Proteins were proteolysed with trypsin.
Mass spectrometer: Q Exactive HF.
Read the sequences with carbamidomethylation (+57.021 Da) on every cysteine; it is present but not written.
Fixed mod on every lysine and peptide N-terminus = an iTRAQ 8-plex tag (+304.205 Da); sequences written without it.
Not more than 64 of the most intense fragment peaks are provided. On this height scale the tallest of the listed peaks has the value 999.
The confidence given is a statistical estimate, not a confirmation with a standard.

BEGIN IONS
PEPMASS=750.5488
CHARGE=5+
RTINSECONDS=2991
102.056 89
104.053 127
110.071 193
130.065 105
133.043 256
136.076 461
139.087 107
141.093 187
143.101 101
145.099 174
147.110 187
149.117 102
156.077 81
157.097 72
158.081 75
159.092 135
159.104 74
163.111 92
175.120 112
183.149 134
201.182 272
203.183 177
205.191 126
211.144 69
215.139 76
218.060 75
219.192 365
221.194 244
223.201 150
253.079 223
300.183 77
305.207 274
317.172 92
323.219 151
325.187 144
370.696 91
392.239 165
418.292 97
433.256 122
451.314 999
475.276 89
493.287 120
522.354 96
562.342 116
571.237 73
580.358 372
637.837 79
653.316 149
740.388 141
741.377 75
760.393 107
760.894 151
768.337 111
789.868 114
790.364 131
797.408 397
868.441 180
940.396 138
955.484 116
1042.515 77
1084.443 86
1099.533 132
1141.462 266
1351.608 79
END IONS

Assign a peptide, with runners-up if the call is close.
STCN[Deamidated]GDSGGPLNLNGMTYGITSFGSSAGCEK
Assignment confidence: 98%
Could also be: nothing close

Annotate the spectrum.
451.314 [y1], 136.076 [imm Y], 797.408 [y4], 580.358 [y2], 305.207 [whole tag], 1141.462 [b9], 133.043 [imm C(cam)], 868.441 [y5], 392.239 [b1], 653.316 [b3], 740.388 [y3], 940.396 [b6], 183.149 [internal-PL-CO], 1099.533 [y8], 104.053 [imm M], 493.287 [b2], 955.484 [y6], 562.342 [y2-H2O], 768.337 [b4], 370.696 [y3^2+], 102.056 [imm E], 475.276 [b2-H2O], 1084.443 [b8], 1351.608 [b11], 1042.515 [y7], 215.139 [internal-IT], 218.060 [internal-GC], 211.144 [internal-PL]

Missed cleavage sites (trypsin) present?
Missed cleavages: none.

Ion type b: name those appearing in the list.
b1, b2, b3, b4, b6, b8, b9 and b11.